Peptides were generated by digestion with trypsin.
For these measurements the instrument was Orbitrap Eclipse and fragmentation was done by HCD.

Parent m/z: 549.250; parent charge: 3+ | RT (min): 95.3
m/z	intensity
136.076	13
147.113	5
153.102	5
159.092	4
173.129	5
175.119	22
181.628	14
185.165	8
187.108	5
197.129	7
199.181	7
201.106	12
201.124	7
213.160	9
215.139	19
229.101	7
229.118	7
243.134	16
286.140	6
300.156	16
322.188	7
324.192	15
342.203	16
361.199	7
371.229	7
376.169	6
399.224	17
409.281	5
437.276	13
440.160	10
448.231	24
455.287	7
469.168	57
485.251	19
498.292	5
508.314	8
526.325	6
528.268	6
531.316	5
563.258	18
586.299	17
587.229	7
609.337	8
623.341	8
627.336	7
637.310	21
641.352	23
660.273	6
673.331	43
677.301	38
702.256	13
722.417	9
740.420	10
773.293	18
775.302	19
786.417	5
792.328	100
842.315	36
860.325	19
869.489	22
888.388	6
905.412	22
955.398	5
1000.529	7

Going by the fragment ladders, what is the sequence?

The precursor has m/z 549.250 and charge 3+, which gives a neutral mass of 1644.728 Da.

y ions read from the C-terminal end; the starting point is water plus a proton (19.018):
y1 175.119: +156.101 = R
y2 322.188: +147.069 = F
y3 485.251: +163.063 = Y
y4 586.299: +101.048 = T
y5 673.331: +87.032 = S
y6 786.417: +113.086 = L/I
Last y ion to MH+: 859.32 = an unassigned stretch

b series | from N-terminus | start H+ (1.007):
b ion 440.160: +439.153 = an unassigned stretch
b ion 587.229: +147.069 = F
b ion 702.256: +115.027 = D
b ion 773.293: +71.037 = A
b ion 860.325: +87.032 = S

Putting the steps together: {439.153}FDASLSTYFR. This is not a full sequence. L is written for L/I.

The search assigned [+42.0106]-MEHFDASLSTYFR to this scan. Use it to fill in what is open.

[+42.0106]-MEH weighs 439.153, for the gap of 439.153.
Calculated mass 1644.724 Da; observed 1644.728 Da.

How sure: confident
Marked peaks:
136.076 imm. Y
175.119 y1+
322.188 y2+
440.160 b3+
485.251 y3+
586.299 y4+
587.229 b4+
673.331 y5+
702.256 b5+
773.293 b6+
786.417 y6+
842.315 b7-H2O+
860.325 b7+
955.398 b8-H2O+